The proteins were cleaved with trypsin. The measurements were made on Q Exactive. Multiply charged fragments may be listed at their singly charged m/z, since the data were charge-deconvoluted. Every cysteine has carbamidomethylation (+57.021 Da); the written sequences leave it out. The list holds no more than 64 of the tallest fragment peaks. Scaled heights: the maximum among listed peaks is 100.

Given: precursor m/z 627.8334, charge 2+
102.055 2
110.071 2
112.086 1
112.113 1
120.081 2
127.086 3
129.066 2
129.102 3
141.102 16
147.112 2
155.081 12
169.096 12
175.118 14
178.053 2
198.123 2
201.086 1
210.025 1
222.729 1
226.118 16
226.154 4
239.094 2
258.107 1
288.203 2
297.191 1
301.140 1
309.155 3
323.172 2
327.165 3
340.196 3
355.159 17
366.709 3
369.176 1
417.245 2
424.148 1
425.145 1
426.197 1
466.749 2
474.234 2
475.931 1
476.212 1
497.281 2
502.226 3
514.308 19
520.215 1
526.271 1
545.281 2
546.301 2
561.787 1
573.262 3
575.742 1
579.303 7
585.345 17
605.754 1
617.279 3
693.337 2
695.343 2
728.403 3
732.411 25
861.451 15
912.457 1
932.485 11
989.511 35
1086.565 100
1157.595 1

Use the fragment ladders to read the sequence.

Precursor neutral mass is 1253.652 Da (m/z 627.8334, charge state 2+).

With water plus a proton (19.018) as the starting point, the y ladder from the C-terminus reads:
y1 175.118: +156.100 = R
y? 514.308: +339.190 = a gap (residues unknown)
y? 585.345: +71.037 = A
y? 732.411: +147.066 = F
y? 861.451: +129.040 = E
y? 932.485: +71.034 = A
y? 989.511: +57.026 = G
y? 1086.565: +97.054 = P
y? 1157.595: +71.030 = A
From the final y ion to the whole peptide (MH+): 97.06 = P

Stepping through the b ions from the N-terminus, beginning from a proton (1.007):
b2 169.096: +168.089 = possibly A + P
b4 323.172: +154.076 = possibly G + P

Result: PAPGAEFA[gap 339.190]R, incomplete where a mass is shown.

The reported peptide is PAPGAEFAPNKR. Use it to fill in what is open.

The gap of 339.190 is PNK, calculated 339.191.
Total: 1253.652 Da calculated, 1253.652 Da from the precursor.

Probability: 99%
Ions assigned: 102.055 [imm. E], 112.086 [imm. R-17], 120.081 [imm. F], 127.086 [internal PG-28], 129.066 [internal GA], 141.102 [a2], 155.081 [internal PG], 169.096 [b2], 175.118 [y1], 201.086 [internal AE], 226.118 [internal APG], 258.107 [internal GAE], 323.172 [b4], 340.196 [internal PNK], 355.159 [internal PGAE], 366.709 [y6^2], 466.749 [y8^2], 497.281 [y4-17], 502.226 [internal PGAEF], 514.308 [y4], 573.262 [internal PGAEFA], 579.303 [y11^2], 585.345 [y5], 732.411 [y6], 861.451 [y7], 932.485 [y8], 989.511 [y9], 1086.565 [y10], 1157.595 [y11]